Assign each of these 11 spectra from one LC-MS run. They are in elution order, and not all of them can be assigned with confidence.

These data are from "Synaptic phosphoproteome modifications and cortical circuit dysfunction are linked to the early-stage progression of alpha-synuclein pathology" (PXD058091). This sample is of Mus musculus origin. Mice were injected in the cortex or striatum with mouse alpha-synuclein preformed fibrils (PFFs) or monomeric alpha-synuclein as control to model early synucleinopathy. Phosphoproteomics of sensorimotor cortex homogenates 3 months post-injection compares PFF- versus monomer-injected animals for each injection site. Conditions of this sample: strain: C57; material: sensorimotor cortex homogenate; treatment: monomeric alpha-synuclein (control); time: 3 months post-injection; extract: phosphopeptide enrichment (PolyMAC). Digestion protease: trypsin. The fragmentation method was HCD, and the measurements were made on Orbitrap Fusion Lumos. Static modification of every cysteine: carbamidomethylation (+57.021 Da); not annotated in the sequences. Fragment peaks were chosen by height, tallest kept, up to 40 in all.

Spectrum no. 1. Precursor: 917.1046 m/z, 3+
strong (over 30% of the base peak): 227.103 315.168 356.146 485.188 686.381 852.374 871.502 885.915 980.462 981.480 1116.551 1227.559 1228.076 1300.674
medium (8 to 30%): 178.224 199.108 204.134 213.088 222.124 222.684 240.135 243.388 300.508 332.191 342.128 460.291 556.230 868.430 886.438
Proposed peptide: (pyro)-QGKPEEEAKPDEQGQDEGKPEKQGK
Conf.: probable, 90%
Calculated monoisotopic mass: 2748.2838 Da | Mass error: +3.0 ppm | Bonds covered: 8 of 24 | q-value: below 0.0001 | Order not shown by the fragments: Q1-A8, P10-Q13, G14-E17, G18-K19, P20-E21, G24-K25
Annotation: 204.13 is y2; 315.17 is y3-17; 332.19 is y3; 342.13 is internal-PDE; 356.15 is internal-PEE; 460.29 is y4; 485.19 is internal-PEEE; 686.38 is y6; 852.37 is b8; 871.50 is y8; 980.46 is b9; 1300.67 is y12

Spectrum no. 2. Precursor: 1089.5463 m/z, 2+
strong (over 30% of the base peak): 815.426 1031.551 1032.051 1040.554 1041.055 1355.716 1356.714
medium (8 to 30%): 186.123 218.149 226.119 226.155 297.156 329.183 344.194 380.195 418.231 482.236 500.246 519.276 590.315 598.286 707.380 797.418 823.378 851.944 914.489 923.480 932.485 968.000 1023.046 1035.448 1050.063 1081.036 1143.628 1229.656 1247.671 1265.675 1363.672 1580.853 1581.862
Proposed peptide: GKSASS(ph)PKPDTKVPQATAEAK
Conf.: possible, 55%
Next best: GKSAS(ph)SPKPDTKVPQATAEAK, unlikely, 35%; GKS(ph)ASSPKPDTKVPQATAEAK, unlikely, 10%
Annotation for the first candidate: 186.12 is b2; 218.15 is y2; 226.12 is internal-PQ; 226.16 is internal-PK; 297.16 is internal-PQA; 329.18 is y3-18; 344.19 is b4; 418.23 is y4; 500.25 is b6-98; 519.28 is y5; 590.32 is y6; 598.29 is internal-PQATAE; 797.42 is y8-18; 815.43 is y8; 823.38 is b8; 914.49 is y9; 1035.45 is b10; 1040.55 is parent-98(2+); 1041.06 is parent-98(2+) M+1; 1081.04 is parent-17(2+); 1143.63 is y11; 1265.68 is b13-98; 1355.72 is y13; 1356.71 is y13 M+1; 1363.67 is b13; 1580.85 is y15; 1581.86 is y15 M+1

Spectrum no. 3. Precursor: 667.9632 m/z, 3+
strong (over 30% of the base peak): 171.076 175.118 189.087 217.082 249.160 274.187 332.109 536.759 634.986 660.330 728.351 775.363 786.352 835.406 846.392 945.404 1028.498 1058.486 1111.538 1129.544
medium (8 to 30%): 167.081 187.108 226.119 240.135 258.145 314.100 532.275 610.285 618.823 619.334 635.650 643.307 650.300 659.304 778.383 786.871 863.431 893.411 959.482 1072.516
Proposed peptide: TDDVSEKTS(ph)LADQEEVR
Conf.: probable, 90%
Next best: TDDVSEKT(ph)SLADQEEVR, unlikely, 5%
Calculated monoisotopic mass: 2000.8576 Da | Mass error: +5.1 ppm | Bonds covered: 10 of 16 | Order not shown by the fragments: T1-D2, S5-S9
Annotation for the first candidate: 175.12 is y1; 187.11 is internal-VS; 189.09 is a2; 217.08 is b2; 240.14 is internal-EK-18; 258.15 is internal-EK; 274.19 is y2; 314.10 is b3-18; 332.11 is b3; 532.28 is y4; 643.31 is y5-17; 660.33 is y5; 775.36 is y6; 786.35 is y13(2+); 846.39 is y7; 893.41 is y15(2+); 945.40 is b9-98; 959.48 is y8; 1028.50 is y9-98; 1058.49 is b10-98; 1129.54 is b11-98

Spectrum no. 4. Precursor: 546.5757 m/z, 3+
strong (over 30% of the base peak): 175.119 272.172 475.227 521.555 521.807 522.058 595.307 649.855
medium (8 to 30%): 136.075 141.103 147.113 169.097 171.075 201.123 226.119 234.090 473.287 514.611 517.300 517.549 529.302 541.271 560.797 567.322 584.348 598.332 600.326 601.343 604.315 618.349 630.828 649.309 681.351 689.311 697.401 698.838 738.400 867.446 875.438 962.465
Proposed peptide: CTASS(ph)LAEHQANLR
Conf.: probable, 90%
Next best: CTAS(ph)SLAEHQANLR, unlikely, 10%
Calculated monoisotopic mass: 1636.7029 Da | Mass error: +1.5 ppm | Bonds covered: 5 of 13 | Order not shown by the fragments: C1-A7, A11-L13
Annotation for the first candidate: 175.12 is y1; 234.09 is a2; 473.29 is y4; 560.80 is y10-98(2+); 601.34 is y5; 604.32 is y11-98(2+); 738.40 is y6; 867.45 is y7

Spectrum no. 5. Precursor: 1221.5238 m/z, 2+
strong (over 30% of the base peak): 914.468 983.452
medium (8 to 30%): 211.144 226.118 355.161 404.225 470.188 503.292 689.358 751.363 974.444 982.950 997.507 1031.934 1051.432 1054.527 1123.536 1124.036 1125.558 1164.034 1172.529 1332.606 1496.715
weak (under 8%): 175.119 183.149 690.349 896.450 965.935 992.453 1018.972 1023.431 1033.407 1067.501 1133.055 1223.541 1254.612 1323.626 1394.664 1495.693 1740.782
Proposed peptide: LPAPQEDT(ph)ASEAGT(ph)PQGEVQTR
Conf.: possible, 60%
Next best: LPAPQEDTAS(ph)EAGT(ph)PQGEVQTR, possible, 40%
Annotation for the first candidate: 175.12 is y1; 183.15 is a2; 211.14 is b2; 226.12 is internal-PQ; 355.16 is internal-PQE; 404.23 is y3; 470.19 is internal-PQED; 503.29 is y4; 689.36 is y6; 751.36 is b7; 896.45 is y8-18; 914.47 is y8; 997.51 is y9-98; 1031.93 is y19-98(2+); 1054.53 is y10-98; 1125.56 is y11-98; 1172.53 is parent-98(2+); 1223.54 is y11; 1254.61 is y12-98

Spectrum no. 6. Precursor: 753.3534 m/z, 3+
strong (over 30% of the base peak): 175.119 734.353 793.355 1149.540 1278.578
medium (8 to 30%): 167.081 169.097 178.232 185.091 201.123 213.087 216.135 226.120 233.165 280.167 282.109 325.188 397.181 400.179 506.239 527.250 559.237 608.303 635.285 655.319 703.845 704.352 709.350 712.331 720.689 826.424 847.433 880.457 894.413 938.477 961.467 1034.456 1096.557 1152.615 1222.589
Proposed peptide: SKS(ph)DPSQLIQSLTPHSCHR
Conf.: likely, 75%
Next best: SKSDPS(ph)QLIQSLTPHSCHR, unlikely, 10%; S(ph)KSDPSQLIQSLTPHSCHR, unlikely, 10%
Annotation for the first candidate: 175.12 is y1; 216.14 is b2; 397.18 is y6(2+); 400.18 is b4-98; 559.24 is y4; 712.33 is b7-98; 720.69 is parent-98(3+); 793.36 is y6; 894.41 is y7; 938.48 is y16(2+); 1222.59 is y10
Further peaks fit a co-eluting peptide: VKEGMNIVEAMER/2 at m/z 753.38, with 506.24 is y4; 635.29 is y5; 734.35 is y6; 847.43 is y7; 1149.54 is y10

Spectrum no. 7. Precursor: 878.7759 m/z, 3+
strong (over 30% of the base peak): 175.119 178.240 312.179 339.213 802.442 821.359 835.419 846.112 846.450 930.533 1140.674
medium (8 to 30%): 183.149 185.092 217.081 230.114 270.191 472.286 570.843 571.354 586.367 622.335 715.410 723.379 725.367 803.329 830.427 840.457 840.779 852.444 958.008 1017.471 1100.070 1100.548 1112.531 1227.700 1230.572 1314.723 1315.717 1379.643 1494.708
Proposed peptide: RIS(ph)PADTPVSESSSPLKSEVLAQR
Conf.: confident, 99%
Calculated monoisotopic mass: 2633.3062 Da | Mass error: -0.1 ppm | Bonds covered: 12 of 23 | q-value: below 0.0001 | Order not shown by the fragments: R1-I2, S3-D6, P8-V9, S10-S12, P15-L16, V20-Q23
Annotation: 175.12 is y1; 185.09 is internal-SP; 217.08 is internal-DT; 270.19 is b2; 339.21 is b3-98; 570.84 is y10(2+); 586.37 is y5; 622.34 is b6-98; 715.41 is y6; 723.38 is b7-98; 802.44 is y7; 821.36 is b7; 846.11 is parent-98(3+); 846.45 is parent-98(3+) M+1; 930.53 is y8; 958.01 is y18(2+); 1017.47 is b9; 1140.67 is y10; 1227.70 is y11; 1314.72 is y12; 1315.72 is y12 M+1

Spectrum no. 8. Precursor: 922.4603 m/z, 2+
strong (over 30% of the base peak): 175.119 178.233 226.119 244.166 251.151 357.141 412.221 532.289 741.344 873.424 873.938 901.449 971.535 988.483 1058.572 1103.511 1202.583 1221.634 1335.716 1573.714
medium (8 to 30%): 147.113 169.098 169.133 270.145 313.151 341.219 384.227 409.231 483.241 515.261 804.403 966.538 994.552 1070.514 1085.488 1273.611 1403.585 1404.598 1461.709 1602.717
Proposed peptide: SPQVLYS(ph)PVSPLSPHR
Conf.: possible, 50%
Next best: SPQVLYSPVS(ph)PLSPHR, possible, 40%
Annotation for the first candidate: 175.12 is y1; 313.15 is b3; 384.23 is a4; 409.23 is y3; 412.22 is b4; 971.54 is y9-18; 1058.57 is y10-98; 1221.63 is y11-98

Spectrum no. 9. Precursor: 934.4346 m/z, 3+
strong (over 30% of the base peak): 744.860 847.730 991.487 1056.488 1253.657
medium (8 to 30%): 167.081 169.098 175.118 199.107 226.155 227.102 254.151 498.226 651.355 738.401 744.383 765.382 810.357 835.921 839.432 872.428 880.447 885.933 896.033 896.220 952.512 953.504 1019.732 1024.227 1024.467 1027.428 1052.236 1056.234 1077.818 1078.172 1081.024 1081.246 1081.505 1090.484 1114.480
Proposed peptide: VPAEGSEGTPEGQAGT(ph)PGFLTSPELHR
Conf.: unlikely, 30%
Next best: VPAEGSEGT(ph)PEGQAGTPGFLTSPELHR, unlikely, 20%; VPAEGS(ph)EGTPEGQAGTPGFLTSPELHR, unlikely, 10%; something unlisted, possible, 40%
Annotation for the first candidate: 175.12 is y1; 651.36 is y5; 810.36 is b9-18; 839.43 is y7; 952.51 is y8; 1253.66 is y11

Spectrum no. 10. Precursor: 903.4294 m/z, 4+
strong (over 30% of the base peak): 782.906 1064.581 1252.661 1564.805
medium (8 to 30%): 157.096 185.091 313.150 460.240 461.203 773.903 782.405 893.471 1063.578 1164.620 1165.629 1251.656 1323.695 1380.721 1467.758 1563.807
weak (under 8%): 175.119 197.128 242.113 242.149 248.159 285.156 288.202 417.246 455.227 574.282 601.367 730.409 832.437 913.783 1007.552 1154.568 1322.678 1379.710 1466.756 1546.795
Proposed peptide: SPFEIIS(ph)PPASPPEMTGQRVPSAPGQESPVPDTK
Conf.: unlikely, 30%
Next best: SPFEIISPPAS(ph)PPEMTGQRVPSAPGQESPVPDTK, unlikely, 20%; something unlisted, possible, 50%
Annotation for the first candidate: 157.10 is a2; 185.09 is b2; 248.16 is y2; 460.24 is y4; 461.20 is b4; 574.28 is b5; 1154.57 is y11
Further peaks fit a co-eluting peptide: AAVPSGASTGIYEALELR/2 at m/z 902.98, with 175.12 is y1; 242.15 is b3; 288.20 is y2; 417.25 is y3; 601.37 is y5; 730.41 is y6; 893.47 is y7; 1063.58 is y9; 1164.62 is y10; 1251.66 is y11; 1379.71 is y13; 1563.81 is y15

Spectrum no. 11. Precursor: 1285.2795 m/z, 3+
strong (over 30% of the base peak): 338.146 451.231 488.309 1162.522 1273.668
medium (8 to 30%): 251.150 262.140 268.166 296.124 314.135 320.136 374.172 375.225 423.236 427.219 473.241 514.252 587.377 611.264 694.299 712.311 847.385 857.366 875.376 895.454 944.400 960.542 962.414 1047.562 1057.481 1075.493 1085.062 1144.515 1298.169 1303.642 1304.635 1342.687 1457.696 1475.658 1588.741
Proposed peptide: AEHICTYSLSPSELPVASVEKDS(ph)PESPFEVIIDK
Conf.: probable, 95%
Calculated monoisotopic mass: 3852.8057 Da | Mass error: +2.9 ppm | Bonds covered: 16 of 33 | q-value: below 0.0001 | Order not shown by the fragments: A1-H3, P11-E13, P15-S23, P24-S26, P27-E29, D33-K34
Annotation: 251.15 is internal-HI; 262.14 is y2; 268.17 is internal-PVA; 296.12 is internal-PSE-18; 314.14 is internal-PSE; 320.14 is b3-18; 338.15 is b3; 374.17 is internal-PFE; 375.23 is y3; 423.24 is a4; 427.22 is internal-PSEL; 451.23 is b4; 473.24 is internal-PFEV; 488.31 is y4; 587.38 is y5; 611.26 is b5; 694.30 is b6-18; 712.31 is b6; 857.37 is b7-18; 875.38 is b7; 944.40 is b8-18; 960.54 is y8; 962.41 is b8; 1057.48 is b9-18; 1075.49 is b9; 1144.52 is b10-18; 1162.52 is b10; 1273.67 is y11; 1342.69 is y12-98; 1475.66 is b13; 1588.74 is b14